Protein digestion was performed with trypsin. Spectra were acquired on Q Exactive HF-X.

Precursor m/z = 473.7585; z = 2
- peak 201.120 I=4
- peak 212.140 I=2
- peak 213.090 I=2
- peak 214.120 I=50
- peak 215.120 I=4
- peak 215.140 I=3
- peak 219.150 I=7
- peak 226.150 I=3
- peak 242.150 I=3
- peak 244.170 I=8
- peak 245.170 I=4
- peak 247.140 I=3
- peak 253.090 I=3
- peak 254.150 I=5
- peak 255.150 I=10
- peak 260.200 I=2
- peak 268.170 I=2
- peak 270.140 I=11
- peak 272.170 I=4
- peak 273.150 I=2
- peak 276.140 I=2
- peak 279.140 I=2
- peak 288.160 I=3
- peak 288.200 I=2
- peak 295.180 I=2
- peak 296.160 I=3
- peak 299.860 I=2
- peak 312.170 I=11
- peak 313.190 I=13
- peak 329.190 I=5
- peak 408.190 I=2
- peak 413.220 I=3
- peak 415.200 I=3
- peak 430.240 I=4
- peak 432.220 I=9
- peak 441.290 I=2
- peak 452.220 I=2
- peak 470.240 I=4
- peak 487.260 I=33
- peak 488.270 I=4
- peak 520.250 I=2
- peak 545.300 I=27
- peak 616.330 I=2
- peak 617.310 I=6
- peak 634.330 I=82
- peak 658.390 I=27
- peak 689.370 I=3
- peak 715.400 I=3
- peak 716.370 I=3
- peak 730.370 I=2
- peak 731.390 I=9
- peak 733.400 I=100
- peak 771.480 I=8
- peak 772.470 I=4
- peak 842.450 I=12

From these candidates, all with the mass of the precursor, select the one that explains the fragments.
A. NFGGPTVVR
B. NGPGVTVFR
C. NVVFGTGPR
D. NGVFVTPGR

The answer is C, NVVFGTGPR.

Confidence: very strong, 99%
Assignments: 733.400 [y7]; 634.330 [y6]; 214.120 [b2]; 487.260 [y5]; 313.190 [b3]; 312.170 [y3-NH3]; 255.150 [y2-NH3]; 617.310 [y6-NH3]; 329.190 [y3]; 272.170 [y2]; 430.240 [y4]; 470.240 [y5-NH3]; 716.370 [y7-NH3]; 413.220 [y4-NH3]; 715.400 [y7-H2O]; 296.160 [b3-NH3]; 295.180 [b3-H2O]; 616.330 [y6-H2O]